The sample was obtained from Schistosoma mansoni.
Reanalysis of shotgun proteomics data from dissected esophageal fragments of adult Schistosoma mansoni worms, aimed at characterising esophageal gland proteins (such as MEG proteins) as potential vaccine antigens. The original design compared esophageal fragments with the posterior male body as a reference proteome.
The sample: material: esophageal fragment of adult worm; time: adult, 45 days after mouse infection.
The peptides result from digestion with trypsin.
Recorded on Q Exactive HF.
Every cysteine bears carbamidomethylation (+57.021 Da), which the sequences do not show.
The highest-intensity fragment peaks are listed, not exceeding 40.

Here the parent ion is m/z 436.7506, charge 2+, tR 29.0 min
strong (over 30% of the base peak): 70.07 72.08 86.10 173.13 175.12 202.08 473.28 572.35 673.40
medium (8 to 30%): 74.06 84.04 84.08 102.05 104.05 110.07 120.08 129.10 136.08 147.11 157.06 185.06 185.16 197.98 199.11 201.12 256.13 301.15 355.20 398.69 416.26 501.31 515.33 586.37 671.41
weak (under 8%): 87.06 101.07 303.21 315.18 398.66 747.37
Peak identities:
| m/z | ion |
|---|---|
| 175.12 | y1 |
| 416.26 | y3 |
| 473.28 | y4 |
| 572.35 | y5 |
| 671.41 | y6 |
| 202.08 | b2 |
| 301.15 | b3 |
| 185.06 | b2-NH3 |
| 72.08 | imm V |
| 84.04 | imm Q-NH3 |
| 86.10 | imm L/I |
| 87.06 | imm N |
| 101.07 | imm Q |
Proposed sequence: SNVVGQLR
Estimated confidence: almost certain
Runners-up: none
Modified residues: none; Chemical formula: C36H65N13O12; Theoretical neutral mass: 871.4876 Da; Matched intensity: 53%; Backbone bonds with an ion: 5 of 7; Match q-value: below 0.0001; Measured neutral mass: 871.487 Da; Order taken from the database: S1-N2, Q6-L7